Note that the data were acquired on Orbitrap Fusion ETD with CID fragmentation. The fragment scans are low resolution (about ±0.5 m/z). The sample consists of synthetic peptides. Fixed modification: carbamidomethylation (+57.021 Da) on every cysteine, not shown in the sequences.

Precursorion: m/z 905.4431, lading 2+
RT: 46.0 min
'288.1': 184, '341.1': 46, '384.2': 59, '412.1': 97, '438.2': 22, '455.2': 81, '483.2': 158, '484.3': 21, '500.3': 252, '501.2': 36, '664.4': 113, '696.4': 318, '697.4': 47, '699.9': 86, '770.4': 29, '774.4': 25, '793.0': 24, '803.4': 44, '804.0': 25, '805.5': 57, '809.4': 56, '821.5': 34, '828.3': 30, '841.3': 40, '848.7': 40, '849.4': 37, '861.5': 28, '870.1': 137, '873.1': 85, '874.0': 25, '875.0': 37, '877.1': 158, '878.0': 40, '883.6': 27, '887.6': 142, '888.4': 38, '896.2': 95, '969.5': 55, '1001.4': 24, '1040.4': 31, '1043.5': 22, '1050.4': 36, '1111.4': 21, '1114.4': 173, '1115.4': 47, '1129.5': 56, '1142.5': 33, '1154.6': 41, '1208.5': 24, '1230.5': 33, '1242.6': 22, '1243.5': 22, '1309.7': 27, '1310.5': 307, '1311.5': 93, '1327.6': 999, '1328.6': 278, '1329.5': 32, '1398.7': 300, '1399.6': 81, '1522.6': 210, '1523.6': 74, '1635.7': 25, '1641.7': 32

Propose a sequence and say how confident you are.
APGWAPTCCLPVPDLR
P(correct): 99%

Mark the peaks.
y2 (288.1); y4 (500.3); y6 (696.4); y7 (809.4); y8 (969.5); y9 (1129.5); y10 (1230.5); y11 (1327.6); y11++ (664.4); y12 (1398.7); y12++ (699.9); y13++ (793.0); y14 (1641.7); y14++ (821.5); y15++ (870.1); b4 (412.1); b8 (841.3); b9 (1001.4); b10 (1114.4); b12 (1310.5); b14 (1522.6); b15 (1635.7); y9-H2O (1111.4); y11-H2O (1309.7); a4 (384.2); a5 (455.2); b5 or y4-NH3 (483.2); precursor-H2O++ (896.2); y4 iso1 (501.2); y6 iso1 (697.4); b10 iso1 (1115.4); b12 iso1 (1311.5); y11 iso1 (1328.6); y12 iso1 (1399.6); b14 iso1 (1523.6)

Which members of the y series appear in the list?
y2, y4, y6, y7, y8, y9, y10, y11, y12, y13, y14 and y15.

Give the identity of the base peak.
You are looking at y11 at m/z 1327.6, which corresponds to the last 11 residues (PTCCLPVPDLR), charge 1+.